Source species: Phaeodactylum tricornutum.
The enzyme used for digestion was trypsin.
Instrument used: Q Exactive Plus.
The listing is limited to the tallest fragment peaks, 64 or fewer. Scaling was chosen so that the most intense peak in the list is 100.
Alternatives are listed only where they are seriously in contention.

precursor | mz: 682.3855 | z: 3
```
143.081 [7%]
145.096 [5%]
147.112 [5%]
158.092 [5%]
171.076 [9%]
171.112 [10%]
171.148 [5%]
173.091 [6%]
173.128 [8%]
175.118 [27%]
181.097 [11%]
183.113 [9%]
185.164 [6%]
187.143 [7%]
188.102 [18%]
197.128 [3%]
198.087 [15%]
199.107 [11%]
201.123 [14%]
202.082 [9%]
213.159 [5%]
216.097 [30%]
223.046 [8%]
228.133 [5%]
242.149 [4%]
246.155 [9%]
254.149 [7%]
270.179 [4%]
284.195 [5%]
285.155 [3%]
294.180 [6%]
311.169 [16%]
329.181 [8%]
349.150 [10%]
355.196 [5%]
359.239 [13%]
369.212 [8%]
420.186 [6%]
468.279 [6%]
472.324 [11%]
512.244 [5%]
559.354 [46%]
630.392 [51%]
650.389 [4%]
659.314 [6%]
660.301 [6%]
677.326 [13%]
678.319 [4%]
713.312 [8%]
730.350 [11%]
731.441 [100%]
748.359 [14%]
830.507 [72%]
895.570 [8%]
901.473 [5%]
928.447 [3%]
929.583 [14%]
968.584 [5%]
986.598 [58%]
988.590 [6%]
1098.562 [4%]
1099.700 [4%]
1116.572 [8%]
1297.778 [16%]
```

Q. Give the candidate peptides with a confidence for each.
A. NTISNFAPTIGVVTASLIAR (near certain)

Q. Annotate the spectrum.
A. 145.096 [internal TA-CO] | 158.092 [y1-NH3] | 171.112 [internal IG] | 173.091 [internal TA] | 173.128 [internal IS-CO] | 175.118 [y1] | 181.097 [internal PT-H2O] | 183.113 [internal IS-H2O] | 188.102 [a2] | 198.087 [b2-H2O] | 199.107 [internal PT] | 201.123 [internal IS] | 202.082 [internal SN] | 216.097 [b2] | 246.155 [y2] | 270.179 [internal IGV] | 311.169 [b3-H2O] | 329.181 [b3] | 349.150 [internal SNF] | 359.239 [y3] | 369.212 [internal PTIG] | 420.186 [internal SNFA] | 468.279 [internal PTIGV] | 472.324 [y4] | 512.244 [b5-H2O] | 559.354 [y5] | 630.392 [y6] | 659.314 [b6-H2O] | 660.301 [b6-NH3] | 677.326 [b6] | 730.350 [b7-H2O] | 731.441 [y7] | 748.359 [b7] | 830.507 [y8] | 928.447 [b9-H2O] | 929.583 [y9] | 968.584 [y10-H2O] | 986.598 [y10] | 1098.562 [b11-H2O] | 1116.572 [b11] | 1297.778 [y13]

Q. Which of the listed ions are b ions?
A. b2, b3, b6, b7 and b11.

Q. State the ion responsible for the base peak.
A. That's y7 at m/z 731.441, in other words the last 7 residues (TASLIAR), charge 1+.